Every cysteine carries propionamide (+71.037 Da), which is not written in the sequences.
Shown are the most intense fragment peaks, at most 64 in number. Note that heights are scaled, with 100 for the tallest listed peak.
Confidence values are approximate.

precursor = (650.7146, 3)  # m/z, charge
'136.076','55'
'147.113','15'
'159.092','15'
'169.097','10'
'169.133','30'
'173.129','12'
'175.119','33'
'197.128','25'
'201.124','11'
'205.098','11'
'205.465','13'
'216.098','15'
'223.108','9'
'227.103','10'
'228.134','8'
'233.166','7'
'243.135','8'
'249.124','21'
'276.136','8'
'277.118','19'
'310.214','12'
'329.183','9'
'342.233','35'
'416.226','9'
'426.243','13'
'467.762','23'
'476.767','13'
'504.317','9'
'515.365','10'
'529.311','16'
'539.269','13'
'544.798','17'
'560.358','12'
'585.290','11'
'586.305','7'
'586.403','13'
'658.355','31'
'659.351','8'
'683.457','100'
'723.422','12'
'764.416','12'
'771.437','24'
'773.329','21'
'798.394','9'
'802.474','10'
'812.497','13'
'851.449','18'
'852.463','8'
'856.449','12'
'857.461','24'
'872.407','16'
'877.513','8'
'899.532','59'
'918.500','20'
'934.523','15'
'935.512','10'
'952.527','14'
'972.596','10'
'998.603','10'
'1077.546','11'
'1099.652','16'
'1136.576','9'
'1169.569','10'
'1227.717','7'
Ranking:
1) PVLLHYQTVSEPAVIKR: 99%
Modifications: none
Molecular formula: C90H148N24O24
Calculated mass: 1949.1098 Da
Error: +6.2 ppm
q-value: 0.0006
Fragment assignments: 683.457 -> y(6) | 899.532 -> y(8) | 136.076 -> imm(Y) | 342.233 -> y(6)^2+ | 175.119 -> y(1) | 169.133 -> a(2) | 197.128 -> b(2) | 467.762 -> b(8)-H2O^2+ | 1099.652 -> y(10) | 934.523 -> b(8)-H2O | 952.527 -> b(8) | 476.767 -> b(8)^2+ | 426.243 -> b(7)^2+ | 812.497 -> y(7) | 586.403 -> y(5) | 764.416 -> y(13)^2+ | 310.214 -> b(3) | 723.422 -> b(6) | 173.129 -> int(TV-CO) | 560.358 -> b(5) | 201.124 -> int(TV) | 169.097 -> int(PA) | 998.603 -> y(9) | 227.103 -> int(EP) | 515.365 -> y(4) | 935.512 -> b(8)-NH3 | 329.183 -> int(QTV) | 877.513 -> y(15)^2+ | 1227.717 -> y(11)

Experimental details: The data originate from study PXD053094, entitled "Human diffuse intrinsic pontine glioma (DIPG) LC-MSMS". The sample originates from Homo sapiens. The study examines how H3.3K27M oncohistones drive CREB5/ID1 expression to sustain stem-like states in diffuse intrinsic pontine glioma cells, and how CREB5 cooperates with BRG1. Flag-tag immunoprecipitation coupled with mass spectrometry was used to identify interaction partners of a Flag-tagged bait, compared with an empty-vector control. Sample details: material: anti-Flag immunoprecipitate from whole-cell lysate; extract: Flag affinity pull-down, SDS-PAGE gel bands. The proteins underwent trypsin digestion. Spectra were recorded on Q Exactive HF using HCD fragmentation.